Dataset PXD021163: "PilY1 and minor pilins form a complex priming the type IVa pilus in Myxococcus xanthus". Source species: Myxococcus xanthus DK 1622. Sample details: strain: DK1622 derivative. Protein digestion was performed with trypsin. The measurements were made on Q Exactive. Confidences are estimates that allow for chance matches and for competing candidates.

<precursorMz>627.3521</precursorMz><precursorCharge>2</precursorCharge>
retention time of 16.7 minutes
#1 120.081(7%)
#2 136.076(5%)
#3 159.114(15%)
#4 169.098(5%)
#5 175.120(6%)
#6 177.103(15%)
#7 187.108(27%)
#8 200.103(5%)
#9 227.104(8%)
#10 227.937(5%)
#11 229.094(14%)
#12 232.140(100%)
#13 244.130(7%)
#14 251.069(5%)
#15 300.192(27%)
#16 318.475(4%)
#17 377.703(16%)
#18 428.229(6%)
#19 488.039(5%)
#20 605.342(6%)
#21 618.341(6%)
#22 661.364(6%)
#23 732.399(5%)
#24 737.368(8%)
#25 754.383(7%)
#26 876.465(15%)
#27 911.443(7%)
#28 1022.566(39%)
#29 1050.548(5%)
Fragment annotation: 175.12 -> y1 +R, 232.14 -> y2 +G, 377.70 -> y7^2, 428.23 -> y8^2 +T, 187.11 -> b2 +SV, 300.19 -> b3 +L, 1022.57 -> b10, 737.37 -> y7-17, 169.10 -> b2-18, 159.11 -> a2, 618.34 -> precursor-18^2
Matches:
1. SVLVTPGRPDGR, high
Error: +0.7 ppm; Bonds covered: 6 of 11; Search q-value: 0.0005; Organism: Myxococcus xanthus; Stretches of unproven order: S1-V2, P6-D10